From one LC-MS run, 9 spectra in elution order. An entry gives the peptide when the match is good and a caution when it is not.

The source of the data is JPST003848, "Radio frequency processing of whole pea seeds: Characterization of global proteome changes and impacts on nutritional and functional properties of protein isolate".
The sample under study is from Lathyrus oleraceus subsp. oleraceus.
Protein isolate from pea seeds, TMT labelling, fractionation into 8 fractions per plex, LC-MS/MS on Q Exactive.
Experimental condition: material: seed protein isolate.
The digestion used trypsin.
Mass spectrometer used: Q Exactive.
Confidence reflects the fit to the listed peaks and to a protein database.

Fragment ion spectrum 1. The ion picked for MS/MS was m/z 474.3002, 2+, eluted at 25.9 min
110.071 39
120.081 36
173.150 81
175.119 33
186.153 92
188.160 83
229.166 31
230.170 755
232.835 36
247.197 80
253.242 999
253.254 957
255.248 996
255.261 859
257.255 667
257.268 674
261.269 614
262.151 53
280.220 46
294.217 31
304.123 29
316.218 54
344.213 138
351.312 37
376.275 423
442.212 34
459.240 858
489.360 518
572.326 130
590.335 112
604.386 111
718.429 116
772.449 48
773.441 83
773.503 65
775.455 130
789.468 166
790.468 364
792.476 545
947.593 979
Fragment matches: nothing assigned
Assignment: unassigned

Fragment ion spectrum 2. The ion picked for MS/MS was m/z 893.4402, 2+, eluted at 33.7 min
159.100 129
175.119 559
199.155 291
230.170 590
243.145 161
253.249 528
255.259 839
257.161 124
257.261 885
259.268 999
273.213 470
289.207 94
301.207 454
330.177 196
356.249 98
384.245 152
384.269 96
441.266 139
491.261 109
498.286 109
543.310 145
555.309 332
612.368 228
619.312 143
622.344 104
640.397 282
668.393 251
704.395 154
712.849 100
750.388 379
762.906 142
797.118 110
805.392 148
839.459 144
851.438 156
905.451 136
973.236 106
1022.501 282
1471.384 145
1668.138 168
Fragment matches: nothing assigned
Assignment: unknown

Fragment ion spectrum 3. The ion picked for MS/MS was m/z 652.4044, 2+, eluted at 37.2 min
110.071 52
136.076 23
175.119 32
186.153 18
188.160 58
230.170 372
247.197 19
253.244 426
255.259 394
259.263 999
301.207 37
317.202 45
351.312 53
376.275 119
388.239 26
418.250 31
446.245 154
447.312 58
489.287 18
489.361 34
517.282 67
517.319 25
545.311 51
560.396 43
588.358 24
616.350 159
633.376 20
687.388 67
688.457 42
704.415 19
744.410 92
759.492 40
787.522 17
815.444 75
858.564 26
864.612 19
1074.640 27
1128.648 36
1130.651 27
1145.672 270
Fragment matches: 230.17 (cleaved tag) | 317.20 (b_1) | 376.28 (y_1) | 418.25 (a_2) | 446.25 (b_2) | 489.29 (a_3) | 489.36 (y_2) | 517.28 (b_3) | 560.40 (y_3) | 744.41 (b_5) | 787.52 (y_5) | 815.44 (b_6) | 858.56 (y_6)
Assignment: [+229.1629]-SEALNALK[+229.1629] (prob. 85%)
Mods: a TMT 6/10/11-plex tag on the N-terminus and a TMT 6/10/11-plex tag on K8 | Formula: C52[13C]8H104N12[15N]2O17 | Protein match: Vacuolar protein sorting-associated protein (KIW84_040789, A0A9D4X8G1)

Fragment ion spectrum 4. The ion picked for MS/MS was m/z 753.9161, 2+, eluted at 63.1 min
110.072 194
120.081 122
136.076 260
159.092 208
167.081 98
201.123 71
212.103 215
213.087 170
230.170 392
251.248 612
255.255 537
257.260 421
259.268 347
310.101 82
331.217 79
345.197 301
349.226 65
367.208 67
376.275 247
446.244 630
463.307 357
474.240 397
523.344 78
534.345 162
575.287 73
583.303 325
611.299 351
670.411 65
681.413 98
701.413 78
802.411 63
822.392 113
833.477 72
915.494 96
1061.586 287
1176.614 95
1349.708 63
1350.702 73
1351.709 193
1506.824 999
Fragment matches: nothing assigned
Assignment: no confident match

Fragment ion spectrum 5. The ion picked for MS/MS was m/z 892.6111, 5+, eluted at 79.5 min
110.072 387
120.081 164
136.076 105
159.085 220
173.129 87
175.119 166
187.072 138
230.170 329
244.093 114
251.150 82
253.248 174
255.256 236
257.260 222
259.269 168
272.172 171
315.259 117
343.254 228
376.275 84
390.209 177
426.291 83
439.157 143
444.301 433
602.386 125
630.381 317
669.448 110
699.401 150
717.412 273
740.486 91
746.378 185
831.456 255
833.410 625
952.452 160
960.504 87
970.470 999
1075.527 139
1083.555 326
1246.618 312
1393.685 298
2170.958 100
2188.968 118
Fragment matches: 110.07 (H immonium) | 120.08 (F immonium) | 136.08 (Y immonium) | 175.12 (y_1) | 187.07 (int(EG)) | 230.17 (cleaved tag) | 244.09 (int(NE)) | 251.15 (int(IH)) | 315.26 (a_1) | 343.25 (b_1) | 390.21 (y_3) | 426.29 (b_2-H2O) | 439.16 (int(HEGD)) | 444.30 (b_2) | 602.39 (a_3) | 630.38 (b_3) | 699.40 (b_4-H2O) | 717.41 (b_4) | 746.38 (y_6) | 831.46 (b_5) | 833.41 (y_7) | 952.45 (y_8-H2O) | 960.50 (b_6) | 970.47 (y_8) | 1075.53 (b_7) | 1083.56 (y_9) | 1246.62 (y_10) | 1393.69 (y_11) | 2170.96 (b_18-H2O) | 2188.97 (b_18)
Assignment: [+229.1629]-LTWSNEDGTGTMDIHEGDVC[+45.9877]SLGEGSVFYIHSNLESQR (prob. 90%)
Protein match: Cupin type-1 domain-containing protein (KIW84_024656, A0A9D5BCZ9)

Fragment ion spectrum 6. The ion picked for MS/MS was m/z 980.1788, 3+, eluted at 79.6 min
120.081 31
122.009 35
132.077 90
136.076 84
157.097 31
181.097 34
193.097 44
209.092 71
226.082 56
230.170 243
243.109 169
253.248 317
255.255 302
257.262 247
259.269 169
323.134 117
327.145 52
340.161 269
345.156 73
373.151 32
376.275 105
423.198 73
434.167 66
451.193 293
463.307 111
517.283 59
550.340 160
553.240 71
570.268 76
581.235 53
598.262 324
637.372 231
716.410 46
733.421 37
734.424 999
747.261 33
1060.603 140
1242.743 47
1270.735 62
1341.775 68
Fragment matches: 120.08 (F immonium) | 230.17 (cleaved tag) | 376.28 (y_1) | 517.28 (b_3) | 1060.60 (b_6) | 1242.74 (a_8) | 1270.74 (b_8) | 1341.78 (b_9)
Assignment: [+229.1629]-TADAK[+229.1629]DPLAIPADLGFDEDC[+45.9877]K[+229.1629] (prob. 90%)
Protein match: NADPH-dependent aldehyde reductase 1 (KIW84_030484, A0A9D4XPH4)

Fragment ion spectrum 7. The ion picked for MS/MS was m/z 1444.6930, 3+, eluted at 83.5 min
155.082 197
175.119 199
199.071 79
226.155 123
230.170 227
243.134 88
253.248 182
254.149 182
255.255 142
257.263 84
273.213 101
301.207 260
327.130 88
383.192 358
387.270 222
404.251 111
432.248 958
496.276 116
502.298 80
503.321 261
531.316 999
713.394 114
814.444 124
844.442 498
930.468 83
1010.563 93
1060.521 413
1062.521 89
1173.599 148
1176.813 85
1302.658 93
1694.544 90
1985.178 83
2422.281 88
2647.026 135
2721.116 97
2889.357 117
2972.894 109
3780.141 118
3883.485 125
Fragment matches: 155.08 (int(PG)) | 175.12 (y_1) | 230.17 (cleaved tag) | 243.13 (int(EI)) | 254.15 (int(PGV)) | 273.21 (a_1) | 301.21 (b_1) | 383.19 (int(PGVE)) | 387.27 (y_3) | 404.25 (a_2) | 432.25 (b_2) | 496.28 (int(PGVEL)) | 502.30 (y_4) | 503.32 (a_3) | 531.32 (b_3) | 713.39 (y_6-CH4SO) | 814.44 (y_7-CH4SO) | 844.44 (b_6) | 1060.52 (b_8) | 1173.60 (b_9)
Assignment: [+229.1629]-AMVPTDSEIENTNISPGVELVESSSSYQM[+15.9949]LTQM[+15.9949]DVLR (prob. 85%)
Mods: a TMT 6/10/11-plex tag on the N-terminus, oxidation on M29 and oxidation on M33 | Formula: C179[13C]4H300N45[15N]O68S3 | Protein match: CBS domain-containing protein (KIW84_058323, A0A9D4X4N2)

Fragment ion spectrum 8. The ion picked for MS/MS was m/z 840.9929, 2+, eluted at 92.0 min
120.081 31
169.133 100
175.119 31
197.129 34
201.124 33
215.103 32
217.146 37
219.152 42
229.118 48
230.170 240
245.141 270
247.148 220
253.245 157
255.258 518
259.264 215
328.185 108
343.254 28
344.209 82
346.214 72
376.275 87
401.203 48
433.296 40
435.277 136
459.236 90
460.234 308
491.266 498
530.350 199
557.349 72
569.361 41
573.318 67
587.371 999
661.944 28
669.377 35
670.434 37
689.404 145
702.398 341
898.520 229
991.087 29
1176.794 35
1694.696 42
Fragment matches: nothing assigned
Assignment: unassigned

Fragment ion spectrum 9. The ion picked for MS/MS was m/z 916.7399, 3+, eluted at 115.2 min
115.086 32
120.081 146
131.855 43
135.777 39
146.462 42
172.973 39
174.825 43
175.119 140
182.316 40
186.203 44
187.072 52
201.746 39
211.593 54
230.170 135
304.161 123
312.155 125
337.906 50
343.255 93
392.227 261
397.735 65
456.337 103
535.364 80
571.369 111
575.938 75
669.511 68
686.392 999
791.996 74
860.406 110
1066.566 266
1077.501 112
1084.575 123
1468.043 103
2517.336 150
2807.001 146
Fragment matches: 120.08 (F immonium) | 175.12 (y_1) | 230.17 (cleaved tag) | 304.16 (y_2) | 312.16 (int(DPV)) | 343.26 (b_1) | 456.34 (b_2) | 571.37 (b_3) | 686.39 (b_4) | 1066.57 (b_8-H2O) | 1084.58 (b_8)
Assignment: [+229.1629]-LLDDPVDSIIFGC[+45.9877]SSC[+45.9877]AEEEER (prob. 90%)
Protein match: Cupin type-1 domain-containing protein (KIW84_024656, A0A9D5BCZ9)